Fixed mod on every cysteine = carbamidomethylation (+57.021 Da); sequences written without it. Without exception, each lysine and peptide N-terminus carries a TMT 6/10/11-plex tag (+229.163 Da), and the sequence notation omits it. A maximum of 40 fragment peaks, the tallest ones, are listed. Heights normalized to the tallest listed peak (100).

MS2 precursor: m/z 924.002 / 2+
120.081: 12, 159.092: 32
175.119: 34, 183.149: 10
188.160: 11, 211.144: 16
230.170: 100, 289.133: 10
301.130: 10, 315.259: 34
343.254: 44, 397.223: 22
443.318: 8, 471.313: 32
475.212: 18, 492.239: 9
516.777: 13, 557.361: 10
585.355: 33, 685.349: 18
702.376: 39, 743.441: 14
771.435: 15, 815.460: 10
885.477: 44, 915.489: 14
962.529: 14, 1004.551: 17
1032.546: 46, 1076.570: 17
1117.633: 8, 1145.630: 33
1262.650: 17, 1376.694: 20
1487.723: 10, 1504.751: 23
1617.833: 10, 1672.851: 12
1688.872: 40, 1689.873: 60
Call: LQNWNFLPLWMR
Posterior probability: 0.99
Close rivals: nothing close
PTMs: only the fixed ones; Chemical formula: C86[13C]4H132N21[15N]O18S; Theoretical neutral mass: 1845.9915 Da; Cleavages seen: 9 of 11; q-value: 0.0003; Organism: Homo sapiens; Observed mass: 1845.989 Da
Ion assignments:
120.081  immonium F
159.092  immonium W
175.119  y1
183.149  LP-CO internal
211.144  LP internal
230.170  intact tag
289.133  y2-NH3
301.130  NW internal
315.259  a1
343.254  b1
397.223  PLW internal
443.318  a2
471.313  b2
475.212  y3-NH3
492.239  y3
557.361  a3
585.355  b3
685.349  y5-NH3
702.376  y5
743.441  a4
771.435  b4
815.460  y6
885.477  b5
915.489  precursor-NH3++
962.529  y7
1004.551  a6
1032.546  b6
1076.570  y8
1117.633  a7
1145.630  b7
1262.650  y9
1376.694  y10
1487.723  y11-NH3
1504.751  y11

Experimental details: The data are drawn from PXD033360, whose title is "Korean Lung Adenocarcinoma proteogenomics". The sample was obtained from Homo sapiens. Experimental condition: material: lung tissue; clinical group: never-smoker lung adenocarcinoma without EGFR or ALK alteration; extract: tryptic peptides, high-pH reversed-phase fraction, global proteome; fraction: 11. The protease here was trypsin. Data were collected with HCD fragmentation on Q Exactive.